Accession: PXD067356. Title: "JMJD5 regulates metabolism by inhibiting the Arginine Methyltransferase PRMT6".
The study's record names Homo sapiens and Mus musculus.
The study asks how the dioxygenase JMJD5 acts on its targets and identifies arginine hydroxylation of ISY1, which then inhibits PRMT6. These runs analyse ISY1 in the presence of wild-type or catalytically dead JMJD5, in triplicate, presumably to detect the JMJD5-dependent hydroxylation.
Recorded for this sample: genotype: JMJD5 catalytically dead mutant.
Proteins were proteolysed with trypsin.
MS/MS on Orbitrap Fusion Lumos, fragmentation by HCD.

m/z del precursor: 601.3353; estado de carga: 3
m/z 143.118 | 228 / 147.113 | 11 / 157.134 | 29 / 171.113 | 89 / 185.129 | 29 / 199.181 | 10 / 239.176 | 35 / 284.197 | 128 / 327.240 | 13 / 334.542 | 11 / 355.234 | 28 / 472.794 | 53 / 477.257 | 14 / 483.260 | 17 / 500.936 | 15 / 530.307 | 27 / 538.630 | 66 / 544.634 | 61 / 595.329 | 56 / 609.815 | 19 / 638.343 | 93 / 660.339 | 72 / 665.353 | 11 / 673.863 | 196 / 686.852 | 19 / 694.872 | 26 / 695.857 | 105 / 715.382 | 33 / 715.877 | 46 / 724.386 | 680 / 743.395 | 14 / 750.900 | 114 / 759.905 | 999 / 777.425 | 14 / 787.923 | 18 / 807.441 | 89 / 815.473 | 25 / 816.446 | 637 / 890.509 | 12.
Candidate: GLLATASEDRSVRIWK (good); GLLATASEDRSVRLWK (speculative)
I/L variants: identical fragment masses.
Elemental formula: C79H132N24O24
Theoretical neutral mass: 1800.9846 Da
Precursor mass error: -0.3 ppm
Cleavages seen: 8 of 15
Measured neutral mass: 1800.984 Da
Residues the ladder does not order: G1-L2, S7-E8, R10-W15
Ions assigned under the best match:
147.113	y(1) +K
472.794	y(7)++
530.307	y(8)++ +D
638.343	y(10)++ +SE
673.863	y(11)++ +A
724.386	y(12)++ +T
759.905	y(13)++ +A
816.446	y(14)++ +L
544.634	y(14)+++
171.113	b(2) +GL
284.197	b(3) +L
355.234	b(4) +A
743.395	b(8)
665.353	y(11)-NH3++
715.382	y(12)-H2O++
715.877	y(12)-NH3++
750.900	y(13)-H2O++
807.441	y(14)-H2O++
143.118	a(2)
327.240	a(4)
595.329	p-H2O+++
157.134	int LA-CO
185.129	int LA